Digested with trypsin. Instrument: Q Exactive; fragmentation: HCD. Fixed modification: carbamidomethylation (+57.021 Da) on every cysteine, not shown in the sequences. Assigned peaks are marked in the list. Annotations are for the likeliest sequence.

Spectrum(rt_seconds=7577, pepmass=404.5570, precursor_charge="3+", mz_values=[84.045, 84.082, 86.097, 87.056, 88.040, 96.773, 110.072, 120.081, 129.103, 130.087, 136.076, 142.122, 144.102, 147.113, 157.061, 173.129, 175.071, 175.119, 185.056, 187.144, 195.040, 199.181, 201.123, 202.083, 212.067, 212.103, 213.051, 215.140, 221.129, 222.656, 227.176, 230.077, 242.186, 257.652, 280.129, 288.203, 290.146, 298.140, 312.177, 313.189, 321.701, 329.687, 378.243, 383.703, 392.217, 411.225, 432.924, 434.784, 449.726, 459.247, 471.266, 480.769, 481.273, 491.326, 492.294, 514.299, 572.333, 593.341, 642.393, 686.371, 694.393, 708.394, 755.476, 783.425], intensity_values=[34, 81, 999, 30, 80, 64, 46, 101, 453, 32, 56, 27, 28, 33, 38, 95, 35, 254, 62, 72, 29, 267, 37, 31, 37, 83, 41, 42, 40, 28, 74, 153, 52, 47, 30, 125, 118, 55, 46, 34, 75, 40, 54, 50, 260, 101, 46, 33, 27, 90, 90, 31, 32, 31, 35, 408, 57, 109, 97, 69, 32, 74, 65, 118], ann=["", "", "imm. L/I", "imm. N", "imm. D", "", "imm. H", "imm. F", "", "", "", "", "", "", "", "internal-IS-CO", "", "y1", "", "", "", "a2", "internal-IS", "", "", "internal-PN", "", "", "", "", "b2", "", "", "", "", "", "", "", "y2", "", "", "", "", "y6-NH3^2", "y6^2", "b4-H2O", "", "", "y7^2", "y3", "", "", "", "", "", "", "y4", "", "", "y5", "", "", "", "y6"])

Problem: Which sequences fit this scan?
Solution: IISDPNLFHR
Estimated confidence: confident

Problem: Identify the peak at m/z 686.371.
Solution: The ion y5 accounts for m/z 686.371: the last 5 residues (NLFHR), charge 1+.

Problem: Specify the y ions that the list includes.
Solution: y1, y2, y3, y4, y5, y6 and y7.